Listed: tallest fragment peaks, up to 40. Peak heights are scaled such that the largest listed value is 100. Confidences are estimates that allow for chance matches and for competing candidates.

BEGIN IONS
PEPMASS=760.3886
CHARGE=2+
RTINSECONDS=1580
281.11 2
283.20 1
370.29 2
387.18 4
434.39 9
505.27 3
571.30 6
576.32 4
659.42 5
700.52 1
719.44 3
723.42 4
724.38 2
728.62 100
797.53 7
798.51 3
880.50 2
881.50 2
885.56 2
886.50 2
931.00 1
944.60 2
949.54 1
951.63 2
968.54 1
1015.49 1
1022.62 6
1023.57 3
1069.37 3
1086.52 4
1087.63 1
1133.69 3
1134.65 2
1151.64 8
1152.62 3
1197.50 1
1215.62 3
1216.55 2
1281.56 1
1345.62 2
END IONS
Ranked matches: {"(+304.21)-EAAM(+15.99)PEAIPDR": "almost certain, 99%"}
Mass error: -1.9 ppm | Matched intensity: 25% | Source protein: Erythrocyte membrane protein band 4.1-like 2 (Epb41l2, A0A0G2K162) | Protein positions: 834-844 | Observed mass: 1518.763 Da | Order not shown by the fragments: P5-E6, A7-I8, P9-R11
Assignments:
| m/z | ion |
|---|---|
| 387.18 | y3 |
| 434.39 | b1 |
| 505.27 | b2 |
| 571.30 | y5 |
| 576.32 | b3 |
| 723.42 | b4 |
| 797.53 | y7 |
| 798.51 | y7 iso1 |
| 944.60 | y8 |
| 949.54 | b6 |
| 1086.52 | y10 |
| 1087.63 | y10 iso1 |
| 1133.69 | b8 |
| 1134.65 | b8 iso1 |

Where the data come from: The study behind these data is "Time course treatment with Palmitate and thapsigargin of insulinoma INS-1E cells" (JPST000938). The sample comes from Rattus rattus. Conditions of this sample: material: INS-1E insulinoma cells; strain: INS-1E. Protein digestion was performed with trypsin. Acquisition: CID on LTQ Orbitrap Velos. The fragment scans are low resolution (about ±0.5 m/z).